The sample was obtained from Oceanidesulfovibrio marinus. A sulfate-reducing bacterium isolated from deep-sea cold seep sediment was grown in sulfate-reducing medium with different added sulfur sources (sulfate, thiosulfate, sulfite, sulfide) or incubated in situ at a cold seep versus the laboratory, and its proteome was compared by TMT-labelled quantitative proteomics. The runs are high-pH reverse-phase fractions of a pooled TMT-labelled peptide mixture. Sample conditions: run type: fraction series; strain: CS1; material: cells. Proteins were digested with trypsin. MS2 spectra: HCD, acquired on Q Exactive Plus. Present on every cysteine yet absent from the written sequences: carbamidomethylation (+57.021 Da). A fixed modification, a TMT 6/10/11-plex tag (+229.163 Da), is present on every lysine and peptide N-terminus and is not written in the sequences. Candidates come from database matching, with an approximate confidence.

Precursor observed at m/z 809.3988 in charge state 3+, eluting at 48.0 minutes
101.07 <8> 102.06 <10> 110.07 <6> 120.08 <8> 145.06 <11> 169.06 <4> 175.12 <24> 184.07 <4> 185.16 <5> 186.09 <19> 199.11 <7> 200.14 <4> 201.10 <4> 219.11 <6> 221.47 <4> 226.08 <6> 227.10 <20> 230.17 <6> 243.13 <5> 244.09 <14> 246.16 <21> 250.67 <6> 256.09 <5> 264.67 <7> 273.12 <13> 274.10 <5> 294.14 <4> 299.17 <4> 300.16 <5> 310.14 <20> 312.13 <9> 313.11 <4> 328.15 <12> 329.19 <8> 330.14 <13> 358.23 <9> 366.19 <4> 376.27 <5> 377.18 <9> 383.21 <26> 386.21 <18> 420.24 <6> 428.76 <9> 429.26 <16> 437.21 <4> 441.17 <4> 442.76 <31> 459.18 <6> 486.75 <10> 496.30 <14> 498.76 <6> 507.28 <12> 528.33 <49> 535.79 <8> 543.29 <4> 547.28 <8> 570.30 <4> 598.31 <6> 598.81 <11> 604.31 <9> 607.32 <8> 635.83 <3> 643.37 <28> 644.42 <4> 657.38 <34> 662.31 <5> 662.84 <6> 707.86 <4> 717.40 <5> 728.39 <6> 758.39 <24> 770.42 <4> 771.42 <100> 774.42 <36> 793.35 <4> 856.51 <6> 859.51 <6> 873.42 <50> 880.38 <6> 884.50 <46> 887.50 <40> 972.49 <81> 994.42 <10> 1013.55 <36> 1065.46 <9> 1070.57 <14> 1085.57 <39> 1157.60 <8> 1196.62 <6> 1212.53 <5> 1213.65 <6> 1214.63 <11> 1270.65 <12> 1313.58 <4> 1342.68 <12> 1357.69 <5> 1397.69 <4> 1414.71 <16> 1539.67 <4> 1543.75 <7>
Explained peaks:
  887.50 b7
  774.42 b6
  175.12 y1
  273.12 y2-17
  102.06 Imm-E
  994.42 y9
  377.18 y3
  1065.46 y10
  604.31 b4
  547.28 y5
  120.08 Imm-F
  859.51 a7
  230.17 whole tag
  880.38 y8
  662.31 y6
  1212.53 y11
  717.40 b5
  793.35 y7
  1539.67 y14
  1313.58 y12
Best hit: SASELGLPETFANSMDAVSDR
Confidence: secure
Other candidates: none close
PTMs: only the fixed ones
Chemical formula: C99[13C]4H165N26[15N]O38S
Mass error: +4.6 ppm
Matched intensity: 17%
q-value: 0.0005
From protein: Argininosuccinate lyase (argH, A0ABX6NEH3)
Location: 216-236
Protein's organism: Oceanidesulfovibrio marinus
Neutral mass: 2425.175 Da
Order not fixed by the main ion series: S1-E4, P8-E9, A17-V18, S19-D20
Probable co-eluting peptide: QAVENIEGSGQIVDDFLHAR, 3+, precursor 809.76. Ions: y2 246.16, y3 383.21, b2 429.26, y4 496.30, b3 528.33, y5 643.37, b4 657.38, y6 758.39, b5 771.42, y7 873.42, b6 884.50, y8 972.49, b7 1013.55, b8 1070.57, y9 1085.57, b9 1157.60, b10 1214.63, y11 1270.65, b11 1342.68, y12 1357.69, y13 1414.71, y14 1543.75